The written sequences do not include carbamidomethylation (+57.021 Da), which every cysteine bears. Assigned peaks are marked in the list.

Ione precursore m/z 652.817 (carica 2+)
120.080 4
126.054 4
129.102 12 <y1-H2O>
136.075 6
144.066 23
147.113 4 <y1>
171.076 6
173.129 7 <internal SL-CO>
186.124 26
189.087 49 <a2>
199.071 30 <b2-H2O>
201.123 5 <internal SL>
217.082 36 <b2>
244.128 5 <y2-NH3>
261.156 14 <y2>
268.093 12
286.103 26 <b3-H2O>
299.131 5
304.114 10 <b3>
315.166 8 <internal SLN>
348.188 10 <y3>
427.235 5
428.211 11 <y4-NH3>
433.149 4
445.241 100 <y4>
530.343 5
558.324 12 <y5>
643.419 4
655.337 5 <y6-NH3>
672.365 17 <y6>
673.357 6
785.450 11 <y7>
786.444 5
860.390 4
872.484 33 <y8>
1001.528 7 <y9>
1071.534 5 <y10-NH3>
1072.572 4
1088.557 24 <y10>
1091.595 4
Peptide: DTSESLNLPSNK (99%)
Modifications: none; Formula: C53H89N15O23; Monoisotopic mass: 1303.6256 Da; Matched intensity: 77%; Cleavages seen: 10 of 11; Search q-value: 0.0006; Protein: Serine-repeat antigen protein 6 (SERA6, Q9TY96); Protein's organism: Plasmodium falciparum; Measured neutral mass: 1303.619 Da; Termini: one end was not made by the enzyme; Residues whose order the peaks leave open: D1-T2

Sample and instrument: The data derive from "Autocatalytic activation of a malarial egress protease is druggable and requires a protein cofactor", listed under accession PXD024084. Source organism: Plasmodium falciparum 3D7. Peptides were generated by digestion with trypsin. Recorded with HCD fragmentation (instrument: Orbitrap Fusion Lumos).